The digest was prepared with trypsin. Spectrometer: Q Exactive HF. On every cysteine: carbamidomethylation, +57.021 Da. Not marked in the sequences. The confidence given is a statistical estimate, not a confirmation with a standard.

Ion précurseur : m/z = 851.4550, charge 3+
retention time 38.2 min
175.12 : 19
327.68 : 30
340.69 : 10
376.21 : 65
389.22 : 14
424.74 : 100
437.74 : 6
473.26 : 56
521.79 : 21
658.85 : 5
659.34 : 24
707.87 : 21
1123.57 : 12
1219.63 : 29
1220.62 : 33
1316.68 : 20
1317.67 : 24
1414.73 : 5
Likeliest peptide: APPPPPPPPPPPPPPPPAAPQPTSEK (confidence 0.60)
Peak identities:
1219.63	y12
1317.67	y13 iso1
1316.68	y13
658.85	y13 2+